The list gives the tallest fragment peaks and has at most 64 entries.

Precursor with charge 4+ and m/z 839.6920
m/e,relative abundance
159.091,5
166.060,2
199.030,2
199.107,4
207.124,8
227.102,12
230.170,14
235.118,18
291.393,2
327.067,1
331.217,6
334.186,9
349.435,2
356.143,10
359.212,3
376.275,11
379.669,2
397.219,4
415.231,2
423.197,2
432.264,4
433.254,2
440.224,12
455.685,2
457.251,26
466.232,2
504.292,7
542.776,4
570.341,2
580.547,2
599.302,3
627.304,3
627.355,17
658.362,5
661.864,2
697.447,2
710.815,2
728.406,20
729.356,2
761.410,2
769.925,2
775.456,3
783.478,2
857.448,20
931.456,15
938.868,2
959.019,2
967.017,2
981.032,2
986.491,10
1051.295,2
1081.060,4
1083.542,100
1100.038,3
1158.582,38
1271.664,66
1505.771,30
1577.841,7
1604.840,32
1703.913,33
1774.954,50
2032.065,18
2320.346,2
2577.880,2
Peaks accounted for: 159.09 [immonium W] | 199.11 [internal TP] | 207.12 [internal PH-CO] | 227.10 [internal PE] | 230.17 [cleaved tag] | 235.12 [internal PH] | 331.22 [b1] | 334.19 [internal PHV] | 356.14 [internal PEE] | 432.26 [b2] | 433.25 [internal PHVV] | 440.22 [y4-NH3] | 457.25 [y4] | 504.29 [internal PHVVA] | 570.34 [y5] | 627.36 [y6] | 658.36 [b4] | 728.41 [y7] | 857.45 [y8] | 931.46 [b7] | 986.49 [y9] | 1083.54 [y10] | 1158.58 [b9] | 1271.66 [b10] | 1505.77 [b12] | 1604.84 [b13] | 1703.91 [b14] | 1774.95 [b15] | 2032.07 [b17]
Proposed peptide: [+229.1629]-TTPEGSELNIPHVVAWAQIPEETGLPQGR (very high, 99%)
PTMs: a TMT 6/10/11-plex tag on the N-terminus
Theoretical neutral mass: 3354.7411 Da
Mass error: -0.7 ppm
Matched intensity: 86%
Cleavages seen: 18 of 28
Protein match: Calmodulin-regulated spectrin-associated protein 2 (CAMSAP2, Q08AD1)
Species: Homo sapiens
Order not shown by the fragments: P3-E4, G5-E7, L8-N9, P11-H12, W16-A17, Q18-I19, P26-R29

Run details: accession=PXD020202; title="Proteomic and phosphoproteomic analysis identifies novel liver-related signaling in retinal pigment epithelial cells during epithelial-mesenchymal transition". The specimen is from Homo sapiens. The digest was prepared with trypsin. The data come from Q Exactive. The software merged each recognised isotope cluster into one peak at charge 1.